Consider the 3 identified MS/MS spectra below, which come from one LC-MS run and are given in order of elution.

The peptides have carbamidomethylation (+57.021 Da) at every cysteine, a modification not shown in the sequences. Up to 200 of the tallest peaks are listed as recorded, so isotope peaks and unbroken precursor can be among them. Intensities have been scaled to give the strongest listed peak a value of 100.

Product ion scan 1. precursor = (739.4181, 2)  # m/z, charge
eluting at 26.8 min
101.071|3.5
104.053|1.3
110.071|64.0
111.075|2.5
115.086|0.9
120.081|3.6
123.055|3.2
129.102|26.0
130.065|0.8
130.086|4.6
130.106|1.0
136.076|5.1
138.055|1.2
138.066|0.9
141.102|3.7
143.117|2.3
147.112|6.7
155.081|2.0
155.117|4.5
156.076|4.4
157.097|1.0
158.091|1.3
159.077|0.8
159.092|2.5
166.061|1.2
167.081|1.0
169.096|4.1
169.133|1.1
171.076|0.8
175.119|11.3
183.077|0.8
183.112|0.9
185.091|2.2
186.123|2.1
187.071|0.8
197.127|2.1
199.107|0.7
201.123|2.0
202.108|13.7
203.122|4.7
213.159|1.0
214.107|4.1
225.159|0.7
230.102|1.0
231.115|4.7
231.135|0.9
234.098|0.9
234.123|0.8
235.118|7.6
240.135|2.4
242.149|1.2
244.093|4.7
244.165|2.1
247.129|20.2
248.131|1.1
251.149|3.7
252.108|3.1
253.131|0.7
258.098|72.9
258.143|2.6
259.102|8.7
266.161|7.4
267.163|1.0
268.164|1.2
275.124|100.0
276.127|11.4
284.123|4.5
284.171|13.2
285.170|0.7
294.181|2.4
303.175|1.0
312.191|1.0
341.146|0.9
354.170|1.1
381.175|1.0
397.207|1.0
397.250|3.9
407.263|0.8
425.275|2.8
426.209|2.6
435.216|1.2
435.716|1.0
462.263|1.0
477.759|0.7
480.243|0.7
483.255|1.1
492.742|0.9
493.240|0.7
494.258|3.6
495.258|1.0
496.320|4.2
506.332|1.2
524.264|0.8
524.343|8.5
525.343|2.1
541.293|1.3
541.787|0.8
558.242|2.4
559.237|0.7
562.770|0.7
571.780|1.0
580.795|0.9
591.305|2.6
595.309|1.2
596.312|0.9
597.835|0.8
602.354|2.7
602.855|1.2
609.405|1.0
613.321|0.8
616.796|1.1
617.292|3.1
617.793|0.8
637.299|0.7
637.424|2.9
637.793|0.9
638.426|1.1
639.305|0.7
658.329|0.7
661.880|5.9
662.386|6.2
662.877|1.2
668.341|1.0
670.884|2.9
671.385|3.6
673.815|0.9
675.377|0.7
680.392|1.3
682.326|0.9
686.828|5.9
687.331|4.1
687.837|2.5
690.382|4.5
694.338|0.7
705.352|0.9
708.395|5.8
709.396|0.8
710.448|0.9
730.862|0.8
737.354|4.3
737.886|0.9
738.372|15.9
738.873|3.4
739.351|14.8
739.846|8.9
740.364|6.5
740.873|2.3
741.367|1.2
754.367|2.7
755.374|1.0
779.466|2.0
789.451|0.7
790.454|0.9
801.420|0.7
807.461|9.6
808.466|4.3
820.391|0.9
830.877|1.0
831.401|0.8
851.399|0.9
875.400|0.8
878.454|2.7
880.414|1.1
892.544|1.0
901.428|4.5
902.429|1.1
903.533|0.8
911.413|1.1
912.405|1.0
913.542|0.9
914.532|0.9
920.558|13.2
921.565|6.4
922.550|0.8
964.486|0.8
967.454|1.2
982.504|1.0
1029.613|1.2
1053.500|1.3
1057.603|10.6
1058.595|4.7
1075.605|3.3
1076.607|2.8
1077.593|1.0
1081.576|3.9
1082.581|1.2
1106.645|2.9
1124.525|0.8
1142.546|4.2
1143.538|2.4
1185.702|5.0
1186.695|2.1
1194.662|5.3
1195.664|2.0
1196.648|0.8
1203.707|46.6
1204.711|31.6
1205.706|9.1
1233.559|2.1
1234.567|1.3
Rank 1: HHPGEPLTLVIHK
Estimated probability: 0.99
Mass error: +1.0 ppm
Interpreted peaks: 110.071 -> immonium H; 111.075 -> immonium H isotope; 129.102 -> y1-H2O; 130.086 -> y1-NH3; 130.106 -> y1-H2O isotope; 147.112 -> y1; 155.081 -> internal-PG; 159.077 -> internal-GE-CO; 187.071 -> internal-GE; 213.159 -> internal-LV; 235.118 -> internal-HP; 247.129 -> a2; 248.131 -> a2 isotope; 251.149 -> internal-IH; 266.161 -> y2-H2O; 267.163 -> y2-H2O isotope; 275.124 -> b2; 276.127 -> b2 isotope; 284.123 -> internal-PGE; 284.171 -> y2; 294.181 -> internal-PLT-H2O; 312.191 -> internal-PLT; 354.170 -> b3-H2O; 381.175 -> internal-PGEP; 397.207 -> internal-GEPL; 397.250 -> y3; 425.275 -> internal-PLTL; 426.209 -> b8-H2O^2+; 435.216 -> b8^2+; 435.716 -> b8^2+ isotope; 494.258 -> internal-PGEPL; 495.258 -> internal-PGEPL isotope; 496.320 -> y4; 524.343 -> internal-PLTLV; 525.343 -> internal-PLTLV isotope; 541.293 -> b10^2+; 558.242 -> b5; 595.309 -> internal-PGEPLT; 596.312 -> internal-PGEPLT isotope; 597.835 -> b11^2+; 602.354 -> y11^2+; 602.855 -> y11^2+ isotope; 609.405 -> y5; 637.424 -> internal-PLTLVI; 638.426 -> internal-PLTLVI isotope; 661.880 -> y12-H2O^2+; 662.386 -> y12-H2O^2+ isotope; 670.884 -> y12^2+; 671.385 -> y12^2+ isotope; 710.448 -> y6; 964.486 -> b9-H2O; 982.504 -> b9; 1081.576 -> b10; 1082.581 -> b10 isotope; 1106.645 -> y10; 1185.702 -> y11-H2O; 1186.695 -> y11-H2O isotope; 1194.662 -> b11; 1195.664 -> b11 isotope; 1203.707 -> y11; 1204.711 -> y11 isotope; 1205.706 -> y11 2nd isotope

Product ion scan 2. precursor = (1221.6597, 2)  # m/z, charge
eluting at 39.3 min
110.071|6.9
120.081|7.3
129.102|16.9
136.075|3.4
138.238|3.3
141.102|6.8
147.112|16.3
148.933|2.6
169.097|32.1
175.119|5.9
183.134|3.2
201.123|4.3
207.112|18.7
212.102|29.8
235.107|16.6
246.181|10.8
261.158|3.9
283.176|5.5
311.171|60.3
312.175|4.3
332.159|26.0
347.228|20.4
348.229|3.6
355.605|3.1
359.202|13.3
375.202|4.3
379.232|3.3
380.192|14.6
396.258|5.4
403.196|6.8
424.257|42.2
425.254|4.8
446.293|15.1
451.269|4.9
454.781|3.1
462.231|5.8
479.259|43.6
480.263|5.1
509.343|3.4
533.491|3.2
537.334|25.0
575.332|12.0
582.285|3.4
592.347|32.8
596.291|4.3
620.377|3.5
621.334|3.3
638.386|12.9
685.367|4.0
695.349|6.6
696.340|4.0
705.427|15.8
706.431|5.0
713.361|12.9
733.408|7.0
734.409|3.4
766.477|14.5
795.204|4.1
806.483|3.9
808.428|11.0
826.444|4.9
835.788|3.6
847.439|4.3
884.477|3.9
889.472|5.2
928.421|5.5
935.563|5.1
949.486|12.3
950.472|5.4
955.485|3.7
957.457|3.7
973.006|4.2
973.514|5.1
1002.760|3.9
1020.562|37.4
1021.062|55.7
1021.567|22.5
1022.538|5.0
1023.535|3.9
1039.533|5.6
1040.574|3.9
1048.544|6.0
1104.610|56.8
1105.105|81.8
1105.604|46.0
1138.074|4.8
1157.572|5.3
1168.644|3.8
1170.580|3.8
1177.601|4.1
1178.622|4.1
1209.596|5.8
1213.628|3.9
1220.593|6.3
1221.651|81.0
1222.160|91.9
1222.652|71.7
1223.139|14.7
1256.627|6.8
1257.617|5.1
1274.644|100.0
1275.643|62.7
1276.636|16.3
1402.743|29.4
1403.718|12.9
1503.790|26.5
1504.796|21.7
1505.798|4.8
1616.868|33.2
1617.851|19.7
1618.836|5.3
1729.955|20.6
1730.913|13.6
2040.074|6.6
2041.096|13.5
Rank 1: SFPAPNVILTKPEVSEGTEVTVK
Estimated probability: 0.99
Mass error: -0.2 ppm
Interpreted peaks: 120.081 -> immonium F; 129.102 -> y1-H2O; 141.102 -> internal-PA-CO; 147.112 -> y1; 169.097 -> internal-PA; 201.123 -> internal-VT; 207.112 -> a2; 212.102 -> internal-PN; 235.107 -> b2; 246.181 -> y2; 311.171 -> internal-PNV; 312.175 -> internal-PNV isotope; 332.159 -> b3; 347.228 -> y3; 348.229 -> y3 isotope; 375.202 -> a4; 380.192 -> internal-PAPN; 403.196 -> b4; 424.257 -> internal-PNVI; 446.293 -> y4; 479.259 -> internal-PAPNV; 480.263 -> internal-PAPNV isotope; 575.332 -> y5; 592.347 -> internal-PAPNVI; 638.386 -> internal-PNVILT; 685.367 -> a7; 695.349 -> b7-H2O; 696.340 -> b7-NH3; 713.361 -> b7; 733.408 -> y7; 734.409 -> y7 isotope; 808.428 -> b8-H2O; 826.444 -> b8; 949.486 -> y9; 1020.562 -> y19^2+; 1021.062 -> y19^2+ isotope; 1021.567 -> y19^2+ 2nd isotope; 1039.533 -> b20-H2O^2+; 1040.574 -> b10; 1048.544 -> y10; 1104.610 -> y21^2+; 1105.105 -> y21^2+ isotope; 1105.604 -> y21^2+ 2nd isotope; 1177.601 -> y11; 1221.651 -> parent^2+; 1222.160 -> parent^2+ isotope; 1222.652 -> parent^2+ 2nd isotope; 1256.627 -> y12-H2O; 1274.644 -> y12; 1275.643 -> y12 isotope; 1276.636 -> y12 2nd isotope; 1402.743 -> y13; 1503.790 -> y14; 1504.796 -> y14 isotope; 1505.798 -> y14 2nd isotope; 1616.868 -> y15; 1729.955 -> y16

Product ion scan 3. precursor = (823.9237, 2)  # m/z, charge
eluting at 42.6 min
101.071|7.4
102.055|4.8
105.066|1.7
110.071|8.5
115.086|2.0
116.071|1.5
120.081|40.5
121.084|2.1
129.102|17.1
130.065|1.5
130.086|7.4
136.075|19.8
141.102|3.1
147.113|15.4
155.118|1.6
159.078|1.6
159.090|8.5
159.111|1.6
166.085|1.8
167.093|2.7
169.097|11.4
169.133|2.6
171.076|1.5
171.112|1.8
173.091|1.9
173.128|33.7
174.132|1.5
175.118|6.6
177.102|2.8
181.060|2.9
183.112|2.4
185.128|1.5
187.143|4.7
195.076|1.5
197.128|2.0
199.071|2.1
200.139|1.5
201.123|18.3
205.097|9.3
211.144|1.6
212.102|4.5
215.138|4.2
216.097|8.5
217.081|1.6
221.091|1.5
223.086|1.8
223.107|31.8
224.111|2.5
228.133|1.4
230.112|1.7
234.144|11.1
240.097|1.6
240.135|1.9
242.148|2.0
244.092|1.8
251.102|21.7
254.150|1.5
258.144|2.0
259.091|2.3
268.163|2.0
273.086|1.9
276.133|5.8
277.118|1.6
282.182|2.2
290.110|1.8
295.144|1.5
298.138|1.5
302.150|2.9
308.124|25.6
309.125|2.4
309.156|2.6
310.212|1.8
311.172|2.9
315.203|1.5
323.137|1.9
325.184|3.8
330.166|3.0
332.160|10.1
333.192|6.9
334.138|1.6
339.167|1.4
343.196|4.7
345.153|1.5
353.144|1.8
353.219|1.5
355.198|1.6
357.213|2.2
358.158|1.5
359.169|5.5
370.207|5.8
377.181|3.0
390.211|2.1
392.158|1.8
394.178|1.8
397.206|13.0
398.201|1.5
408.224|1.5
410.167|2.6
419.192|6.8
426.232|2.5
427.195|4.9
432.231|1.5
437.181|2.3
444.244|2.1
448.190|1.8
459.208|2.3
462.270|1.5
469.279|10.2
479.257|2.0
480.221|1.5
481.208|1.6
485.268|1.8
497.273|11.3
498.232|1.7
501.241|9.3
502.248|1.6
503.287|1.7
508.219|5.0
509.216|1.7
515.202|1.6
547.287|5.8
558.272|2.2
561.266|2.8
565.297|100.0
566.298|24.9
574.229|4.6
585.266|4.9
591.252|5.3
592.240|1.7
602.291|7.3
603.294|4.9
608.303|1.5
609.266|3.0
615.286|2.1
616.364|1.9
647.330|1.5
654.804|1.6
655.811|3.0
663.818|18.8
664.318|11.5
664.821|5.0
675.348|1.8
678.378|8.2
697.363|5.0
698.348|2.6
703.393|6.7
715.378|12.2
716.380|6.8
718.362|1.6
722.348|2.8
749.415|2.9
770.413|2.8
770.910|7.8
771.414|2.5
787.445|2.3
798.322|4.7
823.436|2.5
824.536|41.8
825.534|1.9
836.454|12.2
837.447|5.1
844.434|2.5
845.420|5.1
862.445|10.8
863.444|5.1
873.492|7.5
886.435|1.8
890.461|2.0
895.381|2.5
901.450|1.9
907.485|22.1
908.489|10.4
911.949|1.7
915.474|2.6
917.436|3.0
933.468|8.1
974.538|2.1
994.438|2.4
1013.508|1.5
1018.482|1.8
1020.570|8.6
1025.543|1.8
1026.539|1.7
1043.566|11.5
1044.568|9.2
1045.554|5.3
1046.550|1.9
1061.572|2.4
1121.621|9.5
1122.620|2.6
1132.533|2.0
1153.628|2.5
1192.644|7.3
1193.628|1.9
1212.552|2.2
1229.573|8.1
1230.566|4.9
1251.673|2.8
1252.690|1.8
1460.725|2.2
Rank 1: SYGFATIASAIPAYSK
Estimated probability: 0.99
Mass error: -1.4 ppm
Interpreted peaks: 120.081 -> immonium F; 121.084 -> immonium F isotope; 129.102 -> y1-H2O; 130.086 -> y1-NH3; 136.075 -> immonium Y; 141.102 -> internal-PA-CO; 147.113 -> y1; 159.078 -> internal-AS; 169.097 -> internal-PA; 173.091 -> internal-AT; 177.102 -> internal-GF-CO; 185.128 -> internal-IA; 187.143 -> internal-TI-CO; 197.128 -> internal-TI-H2O; 205.097 -> internal-GF; 211.144 -> internal-IP; 212.102 -> internal-ASA-H2O; 215.138 -> internal-TI; 221.091 -> internal-YG; 223.107 -> a2; 224.111 -> a2 isotope; 230.112 -> internal-ASA; 234.144 -> y2; 251.102 -> b2; 276.133 -> internal-GFA; 282.182 -> internal-AIP; 290.110 -> b3-H2O; 308.124 -> b3; 309.125 -> b3 isotope; 332.160 -> internal-PAY; 343.196 -> internal-IASA; 353.219 -> internal-AIPA; 357.213 -> internal-ATIA; 377.181 -> internal-GFAT; 397.206 -> y3; 419.192 -> internal-PAYS; 437.181 -> b4-H2O; 508.219 -> b5-H2O; 547.287 -> y5-H2O; 565.297 -> y5; 566.298 -> y5 isotope; 609.266 -> b6-H2O; 678.378 -> y6; 722.348 -> b7-H2O; 749.415 -> y7; 836.454 -> y8; 890.461 -> y9-NH3; 907.485 -> y9; 908.489 -> y9 isotope; 1020.570 -> y10; 1121.621 -> y11; 1122.620 -> y11 isotope; 1192.644 -> y12

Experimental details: Species of origin: Homo sapiens. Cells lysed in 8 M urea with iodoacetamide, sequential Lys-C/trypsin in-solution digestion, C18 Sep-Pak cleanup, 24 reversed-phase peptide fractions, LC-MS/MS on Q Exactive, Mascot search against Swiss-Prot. Sample details: run type: fraction series; strain: HCCLM3; material: cells; health: hepatocellular carcinoma; method: Q Exactive, data-dependent LC-MS/MS. Fragmentation used: HCD.